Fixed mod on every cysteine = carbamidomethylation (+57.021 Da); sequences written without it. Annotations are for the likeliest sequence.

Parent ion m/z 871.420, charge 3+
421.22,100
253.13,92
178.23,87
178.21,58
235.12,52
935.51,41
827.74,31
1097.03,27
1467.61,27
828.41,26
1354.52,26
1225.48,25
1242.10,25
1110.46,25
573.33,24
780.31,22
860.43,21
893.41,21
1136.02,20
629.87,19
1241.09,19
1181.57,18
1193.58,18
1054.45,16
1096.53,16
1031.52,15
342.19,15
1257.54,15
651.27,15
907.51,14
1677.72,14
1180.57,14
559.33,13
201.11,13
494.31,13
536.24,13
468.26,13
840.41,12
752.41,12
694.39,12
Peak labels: 253.13 is y2 | 421.22 is y4 | 536.24 is y5 | 651.27 is y6 | 780.31 is y7 | 893.41 is y8 | 1110.46 is y10 | 1225.48 is y11 | 1354.52 is y12 | 1467.61 is y13 | 1677.72 is y15 | 1136.02 is y19^2 | 1241.09 is y21^2 | 827.74 is y21^3 | 342.19 is b3 | 935.51 is b7 | 468.26 is b7^2 | 573.33 is b9^2 | 629.87 is b10^2 | 694.39 is b11^2 | 860.43 is b14^2 | 1096.53 is b18^2 | 1180.57 is b20^2 | 235.12 is y2-H2O | 201.11 is a2 | 1097.03 is b18^2 iso1
Candidate sequences:
#1 MPLK(gg)TLHPLLEDGCIEDDPAPH 99%
Mods: a diglycine remnant of ubiquitin on K4
Molecular formula: C113H178N30O37S2
Theoretical neutral mass: 2611.2411 Da
Share of listed intensity explained: 68%
Backbone bonds with an ion: 13 of 21
Organism: Homo sapiens
Observed mass: 2611.238 Da
Cleavage: one end was not made by the enzyme
Stretches of unproven order: P2-L3, K4-H7, P8-L9, G13-C14, P19-A20, P21-H22

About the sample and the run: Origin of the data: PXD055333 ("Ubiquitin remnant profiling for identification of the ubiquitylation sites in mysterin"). Species sampled: Homo sapiens. Experimental condition: strain: HEK293T; material: cells; genotype: mysterin RING finger mutant (H4014N) overexpression; extract: K-ε-GG ubiquitin remnant peptide enrichment. The proteins were cleaved with trypsin. Spectra were acquired by HCD fragmentation; the instrument was Orbitrap Fusion Lumos.